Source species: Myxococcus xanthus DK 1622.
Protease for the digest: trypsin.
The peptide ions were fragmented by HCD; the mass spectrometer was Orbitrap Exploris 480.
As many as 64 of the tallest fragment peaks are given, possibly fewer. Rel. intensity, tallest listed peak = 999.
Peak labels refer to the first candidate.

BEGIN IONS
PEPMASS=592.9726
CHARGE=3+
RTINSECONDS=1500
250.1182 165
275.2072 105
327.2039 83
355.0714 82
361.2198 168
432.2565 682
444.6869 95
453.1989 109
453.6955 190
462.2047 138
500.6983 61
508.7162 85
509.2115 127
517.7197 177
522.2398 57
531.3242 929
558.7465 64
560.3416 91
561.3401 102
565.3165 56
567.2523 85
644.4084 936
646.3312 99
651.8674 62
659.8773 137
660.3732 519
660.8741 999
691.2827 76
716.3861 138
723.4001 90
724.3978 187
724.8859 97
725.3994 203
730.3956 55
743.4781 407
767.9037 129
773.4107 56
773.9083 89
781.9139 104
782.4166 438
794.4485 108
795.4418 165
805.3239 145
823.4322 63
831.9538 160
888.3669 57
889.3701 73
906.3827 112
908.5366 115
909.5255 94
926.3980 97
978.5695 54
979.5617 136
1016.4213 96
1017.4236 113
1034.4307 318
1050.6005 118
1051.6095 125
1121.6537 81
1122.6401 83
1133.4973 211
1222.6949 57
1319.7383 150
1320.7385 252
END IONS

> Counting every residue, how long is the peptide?
Residues: 15.

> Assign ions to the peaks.
* 361.2198 = y3 +SVR
* 432.2565 = y4 +A
* 531.3242 = y5 +V
* 644.4084 = y6 +L
* 743.4781 = y7 +V
* 691.2827 = b5
* 805.3239 = b6 +N
* 906.3827 = b7 +T
* 453.6955 = b7++
* 1034.4307 = b8 +Q
* 517.7197 = b8++
* 1133.4973 = b9 +V
* 567.2523 = b9++
* 888.3669 = b7-H2O
* 444.6869 = b7-H2O++
* 1016.4213 = b8-H2O
* 508.7162 = b8-H2O++
* 509.2115 = b8-NH3++
* 558.7465 = b9-NH3++
* 250.1182 = a2
* 1017.4236 = b8-H2O iso1

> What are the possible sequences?
NYEHFNTQVLVASVR
Confidence in the match: 99%

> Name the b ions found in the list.
b5, b6, b7, b8 and b9.

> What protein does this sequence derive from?
Probable transaldolase (tal, Q1CZW4), residues 153 to 167.